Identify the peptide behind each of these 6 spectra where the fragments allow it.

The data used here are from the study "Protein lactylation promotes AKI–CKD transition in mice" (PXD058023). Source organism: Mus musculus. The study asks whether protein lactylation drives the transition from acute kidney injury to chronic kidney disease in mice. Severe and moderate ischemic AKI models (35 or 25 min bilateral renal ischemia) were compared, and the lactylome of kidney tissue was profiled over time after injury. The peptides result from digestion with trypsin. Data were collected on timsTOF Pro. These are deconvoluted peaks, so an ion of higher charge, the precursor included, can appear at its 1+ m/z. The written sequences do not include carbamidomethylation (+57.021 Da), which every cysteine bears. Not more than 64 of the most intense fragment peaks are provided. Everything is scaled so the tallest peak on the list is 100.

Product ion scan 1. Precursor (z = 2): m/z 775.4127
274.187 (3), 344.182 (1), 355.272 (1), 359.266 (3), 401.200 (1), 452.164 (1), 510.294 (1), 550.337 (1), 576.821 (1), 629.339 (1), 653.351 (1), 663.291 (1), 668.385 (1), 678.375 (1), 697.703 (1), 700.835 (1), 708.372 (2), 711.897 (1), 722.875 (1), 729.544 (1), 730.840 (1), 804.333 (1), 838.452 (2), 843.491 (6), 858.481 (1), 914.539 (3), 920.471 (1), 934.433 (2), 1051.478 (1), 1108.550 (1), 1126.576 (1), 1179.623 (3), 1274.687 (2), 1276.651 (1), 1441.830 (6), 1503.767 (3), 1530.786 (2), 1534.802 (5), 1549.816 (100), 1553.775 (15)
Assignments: nothing assigned
Top hit: unknown

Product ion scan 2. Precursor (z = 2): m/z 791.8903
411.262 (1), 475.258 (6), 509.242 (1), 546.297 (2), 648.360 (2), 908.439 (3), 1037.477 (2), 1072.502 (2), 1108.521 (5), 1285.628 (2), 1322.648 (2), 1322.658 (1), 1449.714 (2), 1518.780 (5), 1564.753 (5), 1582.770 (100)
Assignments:
- 648.360: y6
- 908.439: y8 +ME
- 1037.477: y9 +E
- 1108.521: y10 +A
- 1322.648: y11 +K(hib)
- 475.258: b3 +M(ox)LK(hib)
- 546.297: b4 +A
- 411.262: b3-64
- 1285.628: b11-64
- 1582.770: parent
Top hit: M(ox)LK(hib)AEMEDLVSSK, 0.40

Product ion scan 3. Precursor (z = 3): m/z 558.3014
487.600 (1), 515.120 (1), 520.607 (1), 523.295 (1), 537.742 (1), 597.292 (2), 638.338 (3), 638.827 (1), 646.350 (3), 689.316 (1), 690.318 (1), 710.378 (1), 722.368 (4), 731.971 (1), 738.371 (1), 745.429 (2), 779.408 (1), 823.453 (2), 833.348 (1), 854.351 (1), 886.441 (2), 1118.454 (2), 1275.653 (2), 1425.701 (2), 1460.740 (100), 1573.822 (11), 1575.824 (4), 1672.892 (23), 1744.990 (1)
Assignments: nothing assigned
Top hit: unknown

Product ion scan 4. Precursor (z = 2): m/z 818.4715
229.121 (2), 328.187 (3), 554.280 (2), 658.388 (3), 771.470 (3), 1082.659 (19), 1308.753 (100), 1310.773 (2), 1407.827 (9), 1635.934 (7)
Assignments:
- 658.388: y6
- 771.470: y7 +I
- 1082.659: y9 +PK(hib)
- 1308.753: y11 +PE
- 1407.827: y12 +V
- 229.121: b2 +DL
- 328.187: b3 +V
- 554.280: b5 +PE
- 1635.934: parent
Top hit: DLVPEPK(hib)IIDAALR, 0.40

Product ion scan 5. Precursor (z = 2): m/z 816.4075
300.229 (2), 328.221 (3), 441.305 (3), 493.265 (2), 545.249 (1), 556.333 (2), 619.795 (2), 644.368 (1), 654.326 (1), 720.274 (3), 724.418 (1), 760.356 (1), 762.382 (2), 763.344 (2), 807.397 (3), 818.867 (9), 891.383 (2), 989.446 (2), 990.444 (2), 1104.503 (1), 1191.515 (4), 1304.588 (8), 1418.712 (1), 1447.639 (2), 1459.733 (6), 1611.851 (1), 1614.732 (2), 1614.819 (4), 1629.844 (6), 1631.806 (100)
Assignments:
- 720.274: y6
- 989.446: y9 +VGI
- 1191.515: y11 +DS
- 1304.588: y12 +L
- 328.221: b2 +K(hib)I
- 441.305: b3 +L
- 556.333: b4 +D
- 724.418: b6-18
- 300.229: a2
- 807.397: parent-18(2+)
- 1631.806: parent
Top hit: K(hib)ILDSVGIEADDDR, 0.40

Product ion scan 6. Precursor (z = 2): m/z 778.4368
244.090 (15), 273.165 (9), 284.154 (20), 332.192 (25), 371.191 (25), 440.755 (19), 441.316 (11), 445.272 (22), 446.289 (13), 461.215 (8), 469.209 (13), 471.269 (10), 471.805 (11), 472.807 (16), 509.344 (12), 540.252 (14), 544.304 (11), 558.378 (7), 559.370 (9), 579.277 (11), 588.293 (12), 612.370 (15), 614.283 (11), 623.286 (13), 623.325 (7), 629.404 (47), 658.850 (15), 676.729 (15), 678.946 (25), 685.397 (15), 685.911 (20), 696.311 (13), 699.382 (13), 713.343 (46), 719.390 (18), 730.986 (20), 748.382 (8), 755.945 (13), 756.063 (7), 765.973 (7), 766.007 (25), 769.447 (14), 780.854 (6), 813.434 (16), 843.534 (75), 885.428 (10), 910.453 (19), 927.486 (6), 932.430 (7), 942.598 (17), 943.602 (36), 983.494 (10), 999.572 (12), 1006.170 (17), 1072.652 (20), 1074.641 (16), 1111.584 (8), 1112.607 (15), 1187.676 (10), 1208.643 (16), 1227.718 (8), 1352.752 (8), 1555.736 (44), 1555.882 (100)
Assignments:
- 332.192: y3 +QGK
- 445.272: y4 +L
- 629.404: y6 +AL
- 843.534: y7 +K(hib)
- 942.598: y8 +V
- 471.805: y8(2+)
- 685.397: y12(2+)
- 371.191: b4
- 614.283: b6 +NE
- 713.343: b7 +V
- 927.486: b8 +K(hib)
- 1111.584: b10 +AL
- 1352.752: b12 +LQ
- 612.370: y6-17
- 696.311: b7-17
- 910.453: b8-17
- 769.447: parent-18(2+)
Top hit: GELANEVK(hib)ALLQGK, 0.90
Matched intensity: 33% | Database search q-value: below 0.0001